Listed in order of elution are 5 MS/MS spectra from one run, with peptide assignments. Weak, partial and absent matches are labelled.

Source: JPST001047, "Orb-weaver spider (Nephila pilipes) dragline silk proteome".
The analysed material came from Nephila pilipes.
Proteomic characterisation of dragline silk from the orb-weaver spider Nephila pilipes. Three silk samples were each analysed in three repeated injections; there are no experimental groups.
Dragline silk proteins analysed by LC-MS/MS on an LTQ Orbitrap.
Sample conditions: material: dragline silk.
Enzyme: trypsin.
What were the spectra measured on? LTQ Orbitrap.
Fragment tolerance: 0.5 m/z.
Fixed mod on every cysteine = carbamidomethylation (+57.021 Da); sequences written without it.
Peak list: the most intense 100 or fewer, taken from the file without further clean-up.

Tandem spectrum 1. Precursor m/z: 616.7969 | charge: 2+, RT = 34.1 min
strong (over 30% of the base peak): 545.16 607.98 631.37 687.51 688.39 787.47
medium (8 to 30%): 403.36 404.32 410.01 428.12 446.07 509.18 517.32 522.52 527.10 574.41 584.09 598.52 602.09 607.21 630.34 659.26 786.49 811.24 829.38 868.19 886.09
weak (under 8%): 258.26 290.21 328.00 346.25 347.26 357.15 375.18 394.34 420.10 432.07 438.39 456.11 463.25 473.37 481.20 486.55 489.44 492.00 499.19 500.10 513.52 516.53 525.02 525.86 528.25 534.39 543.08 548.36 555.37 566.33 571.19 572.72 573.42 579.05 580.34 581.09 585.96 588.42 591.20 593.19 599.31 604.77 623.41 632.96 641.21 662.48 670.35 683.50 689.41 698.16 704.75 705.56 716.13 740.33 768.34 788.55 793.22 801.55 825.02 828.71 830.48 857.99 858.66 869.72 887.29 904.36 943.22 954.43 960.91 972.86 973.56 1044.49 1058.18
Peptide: STADAVGGGLGGN[Deamidated]R
Match confidence: near certain
Mass error: -0.0 ppm
Bond coverage: 10 of 13
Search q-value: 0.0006
Protein: Uncharacterized protein (NPIL_72661, A0A8X6MMH5)
Position in protein: 726-739
Neutral mass: 1231.579 Da
Ions assigned: [(290.21, "y2"), (404.32, "y4"), (517.32, "y5"), (574.41, "y6"), (631.37, "y7"), (688.39, "y8"), (787.47, "y9"), (973.56, "y11"), (1044.49, "y12"), (375.18, "b4"), (446.07, "b5"), (545.16, "b6"), (602.09, "b7"), (659.26, "b8"), (829.38, "b10"), (357.15, "b4-H2O"), (428.12, "b5-H2O"), (527.10, "b6-H2O"), (584.09, "b7-H2O"), (641.21, "b8-H2O"), (811.24, "b10-H2O"), (607.98, "parent-H2O^2"), (528.25, "b6-H2O 13C"), (689.41, "y8 13C"), (788.55, "y9 13C"), (830.48, "b10 13C")]

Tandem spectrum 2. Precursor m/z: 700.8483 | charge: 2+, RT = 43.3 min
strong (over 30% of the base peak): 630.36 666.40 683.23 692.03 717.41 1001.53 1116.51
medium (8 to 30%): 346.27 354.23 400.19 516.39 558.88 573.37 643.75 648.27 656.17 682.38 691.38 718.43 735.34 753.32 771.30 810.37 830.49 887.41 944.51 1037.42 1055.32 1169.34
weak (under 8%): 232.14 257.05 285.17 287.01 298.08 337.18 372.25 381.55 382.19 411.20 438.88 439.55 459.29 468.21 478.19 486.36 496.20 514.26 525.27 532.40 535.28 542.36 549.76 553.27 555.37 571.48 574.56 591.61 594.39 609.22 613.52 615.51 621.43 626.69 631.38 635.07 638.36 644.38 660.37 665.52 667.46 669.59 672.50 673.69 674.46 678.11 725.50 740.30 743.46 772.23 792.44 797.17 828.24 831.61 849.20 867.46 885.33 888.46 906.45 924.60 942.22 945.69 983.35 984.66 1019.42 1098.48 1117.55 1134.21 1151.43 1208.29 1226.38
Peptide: GGGLN[Deamidated]GGGLSGGGLNGR
Match confidence: near certain
Mass error: +1.2 ppm
Bond coverage: 13 of 16
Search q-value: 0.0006
Protein: Uncharacterized protein (NPIL_72661, A0A8X6MMH5)
Position in protein: 125-141
Neutral mass: 1399.682 Da
Ions assigned: [(232.14, "y2"), (346.27, "y3"), (459.29, "y4"), (516.39, "y5"), (573.37, "y6"), (630.36, "y7"), (717.41, "y8"), (830.49, "y9"), (887.41, "y10"), (944.51, "y11"), (1001.53, "y12"), (1116.51, "y13"), (558.88, "y13^2"), (643.75, "y15^2"), (285.17, "b4"), (400.19, "b5"), (514.26, "b7"), (771.30, "b10"), (885.33, "b12"), (1098.48, "y13-H2O"), (382.19, "b5-H2O"), (496.20, "b7-H2O"), (553.27, "b8-H2O"), (666.40, "b9-H2O"), (753.32, "b10-H2O"), (810.37, "b11-H2O"), (867.46, "b12-H2O"), (1037.42, "b14-H2O"), (372.25, "a5"), (692.03, "parent-H2O^2"), (574.56, "y6 13C"), (631.38, "y7 13C"), (718.43, "y8 13C"), (772.23, "b10 13C"), (831.61, "y9 13C"), (888.46, "y10 13C"), (945.69, "y11 13C"), (1117.55, "y13 13C")]

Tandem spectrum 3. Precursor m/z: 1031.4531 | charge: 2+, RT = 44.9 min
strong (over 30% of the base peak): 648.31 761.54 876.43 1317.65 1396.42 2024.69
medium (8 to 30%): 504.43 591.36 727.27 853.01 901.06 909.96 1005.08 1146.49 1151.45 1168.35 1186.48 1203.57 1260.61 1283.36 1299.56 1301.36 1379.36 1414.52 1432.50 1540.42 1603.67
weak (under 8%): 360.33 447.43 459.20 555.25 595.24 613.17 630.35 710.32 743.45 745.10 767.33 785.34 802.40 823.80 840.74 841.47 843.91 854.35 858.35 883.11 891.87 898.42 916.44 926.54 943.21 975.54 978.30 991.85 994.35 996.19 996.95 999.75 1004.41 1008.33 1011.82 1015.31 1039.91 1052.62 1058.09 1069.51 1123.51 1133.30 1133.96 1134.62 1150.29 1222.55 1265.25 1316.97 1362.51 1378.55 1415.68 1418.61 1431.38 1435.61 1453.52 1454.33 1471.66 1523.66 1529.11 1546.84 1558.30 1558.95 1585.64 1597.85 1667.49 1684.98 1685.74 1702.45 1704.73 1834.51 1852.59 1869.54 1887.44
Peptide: GWNTGNN[Deamidated]GGGNGVDLGSGSGGAR
Match confidence: near certain
Mass error: +1.0 ppm
Bond coverage: 17 of 22
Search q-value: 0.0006
Protein: Uncharacterized protein (NPIL_72661, A0A8X6MMH5)
Position in protein: 413-435
Neutral mass: 2060.892 Da
Ions assigned: [(360.33, "y4"), (447.43, "y5"), (504.43, "y6"), (591.36, "y7"), (648.31, "y8"), (761.54, "y9"), (876.43, "y10"), (975.54, "y11"), (1146.49, "y13"), (1203.57, "y14"), (1260.61, "y15"), (1317.65, "y16"), (1432.50, "y17"), (1546.84, "y18"), (1603.67, "y19"), (1704.73, "y20"), (853.01, "y20^2"), (909.96, "y21^2"), (459.20, "b4"), (745.10, "b7"), (916.44, "b10"), (1186.48, "b13"), (1301.36, "b14"), (1414.52, "b15"), (1471.66, "b16"), (743.45, "y9-H2O"), (858.35, "y10-H2O"), (1299.56, "y16-H2O"), (1585.64, "y19-H2O"), (901.06, "y21-H2O^2"), (613.17, "b6-NH3"), (727.27, "b7-H2O"), (785.34, "b8-NH3"), (841.47, "b9-H2O"), (898.42, "b10-H2O"), (1069.51, "b12-H2O"), (1168.35, "b13-H2O"), (1283.36, "b14-H2O"), (1396.42, "b15-H2O"), (1453.52, "b16-H2O"), (1454.33, "b16-H2O 13C")]

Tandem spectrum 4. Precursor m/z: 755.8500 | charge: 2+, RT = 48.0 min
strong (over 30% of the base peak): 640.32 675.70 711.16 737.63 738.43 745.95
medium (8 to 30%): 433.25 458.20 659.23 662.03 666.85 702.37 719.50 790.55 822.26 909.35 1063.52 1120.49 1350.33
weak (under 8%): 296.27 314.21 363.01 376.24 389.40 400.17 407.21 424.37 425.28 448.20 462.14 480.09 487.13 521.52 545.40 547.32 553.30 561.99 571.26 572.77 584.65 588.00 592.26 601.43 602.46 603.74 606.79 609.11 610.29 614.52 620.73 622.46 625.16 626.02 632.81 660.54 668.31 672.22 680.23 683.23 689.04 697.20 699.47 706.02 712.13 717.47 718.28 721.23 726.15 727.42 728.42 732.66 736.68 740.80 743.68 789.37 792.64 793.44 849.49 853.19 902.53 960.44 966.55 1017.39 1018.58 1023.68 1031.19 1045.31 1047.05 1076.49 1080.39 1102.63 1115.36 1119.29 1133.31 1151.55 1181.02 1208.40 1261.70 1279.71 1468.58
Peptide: GIGYGPGSGYGGGAGAAAA
Match confidence: very likely
Mass error: +0.4 ppm
Bond coverage: 7 of 18
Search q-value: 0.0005
Protein: Major ampullate spidroin 3B variant 1 (MaSp3B1, A0A8X6QY90)
Neutral mass: 1509.685 Da
Ions assigned: [(822.26, "y11"), (1063.52, "y14"), (1120.49, "y15"), (448.20, "b5"), (1080.39, "b13"), (1151.55, "b14"), (1208.40, "b15"), (1350.33, "b17"), (728.42, "b9-H2O"), (909.35, "y12 or b10")]

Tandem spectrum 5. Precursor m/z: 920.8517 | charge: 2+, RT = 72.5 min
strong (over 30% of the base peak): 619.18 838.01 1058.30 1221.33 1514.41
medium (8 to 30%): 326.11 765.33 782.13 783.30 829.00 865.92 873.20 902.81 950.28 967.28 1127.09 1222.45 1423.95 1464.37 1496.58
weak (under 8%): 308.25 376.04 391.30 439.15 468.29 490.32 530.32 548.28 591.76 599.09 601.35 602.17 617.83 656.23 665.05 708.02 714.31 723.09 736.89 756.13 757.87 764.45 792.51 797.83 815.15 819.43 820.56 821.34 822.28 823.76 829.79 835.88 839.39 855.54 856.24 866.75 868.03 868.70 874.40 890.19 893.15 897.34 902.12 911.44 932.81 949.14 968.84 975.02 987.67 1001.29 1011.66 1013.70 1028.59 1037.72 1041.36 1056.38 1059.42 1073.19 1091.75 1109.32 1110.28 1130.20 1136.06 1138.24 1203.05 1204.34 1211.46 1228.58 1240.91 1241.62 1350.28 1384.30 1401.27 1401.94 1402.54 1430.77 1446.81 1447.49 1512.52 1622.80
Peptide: VEFNEYGQCNCICF via the M+1 peak
Match confidence: likely
Alternatives: VEFNEYGQCN[Deamidated]CICF, long shot
Protein: Spider silk-constituting element SpiCE-NMa2A5 (SpiCE-NMa2A5, A0A8X6USZ9)
Position in protein: 94-107
Neutral mass: 1839.689 Da (M+1 peak)
Ions assigned (first sequence): [(326.11, "y2"), (599.09, "y4"), (873.20, "y6"), (1001.29, "y7"), (1058.30, "y8"), (1221.33, "y9"), (1350.28, "y10"), (1464.37, "y11"), (490.32, "b4"), (619.18, "b5"), (782.13, "b6"), (839.39, "b7"), (967.28, "b8"), (1127.09, "b9"), (1241.62, "b10"), (1401.27, "b11"), (1514.41, "b12"), (856.24, "y6-NH3"), (1041.36, "y8-NH3"), (1204.34, "y9-NH3"), (602.17, "b5-NH3"), (765.33, "b6-NH3"), (822.28, "b7-NH3"), (949.14, "b8-H2O"), (950.28, "b8-NH3"), (1110.28, "b9-NH3"), (1384.30, "b11-NH3"), (1496.58, "b12-H2O"), (783.30, "b6 13C"), (874.40, "y6 13C"), (1059.42, "y8 13C"), (1222.45, "y9 13C")]